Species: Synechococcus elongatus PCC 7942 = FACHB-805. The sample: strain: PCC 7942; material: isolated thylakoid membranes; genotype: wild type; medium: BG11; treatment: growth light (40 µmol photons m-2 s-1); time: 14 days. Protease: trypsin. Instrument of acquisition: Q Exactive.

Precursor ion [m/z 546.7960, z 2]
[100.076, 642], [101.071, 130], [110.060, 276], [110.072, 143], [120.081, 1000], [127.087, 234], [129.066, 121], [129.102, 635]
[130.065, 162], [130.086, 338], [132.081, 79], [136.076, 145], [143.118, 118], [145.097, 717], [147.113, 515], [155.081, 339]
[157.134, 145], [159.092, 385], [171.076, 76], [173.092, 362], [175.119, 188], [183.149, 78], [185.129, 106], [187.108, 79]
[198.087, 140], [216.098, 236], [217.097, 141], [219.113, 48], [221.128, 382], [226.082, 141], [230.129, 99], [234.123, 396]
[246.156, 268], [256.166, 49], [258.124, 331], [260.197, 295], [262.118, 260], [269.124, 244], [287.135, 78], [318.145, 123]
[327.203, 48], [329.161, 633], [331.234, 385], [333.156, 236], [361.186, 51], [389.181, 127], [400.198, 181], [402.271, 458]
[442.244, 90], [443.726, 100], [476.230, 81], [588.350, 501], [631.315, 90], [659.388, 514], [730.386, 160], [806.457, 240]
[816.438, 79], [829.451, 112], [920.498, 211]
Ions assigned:
mz,ion
147.113,y1
260.197,y2
331.234,y3
402.271,y4
588.350,y5
659.388,y6
806.457,y7
920.498,y8
173.092,b2
287.135,b3
129.102,y1-H2O
130.086,y1-NH3
155.081,b2-H2O
269.124,b3-H2O
145.097,a2
157.134,int AL-CO
185.129,int AL
198.087,int TN-H2O
216.098,int TN
219.113,int FA
230.129,int AW-CO
234.123,int NF-CO
256.166,int AAL
258.124,int AW
262.118,int NF
329.161,int AWA
333.156,int NFA
400.198,int AWAA
442.244,int WAAL
476.230,int FAWA
120.081,F immonium
159.092,W immonium
Possible sequences:
* ATNFAWAALK (0.99)
Molecular formula: C52H77N13O13
Precursor mass error: +1.0 ppm
Cleavages seen: 8 of 9
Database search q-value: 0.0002
Measured neutral mass: 1091.577 Da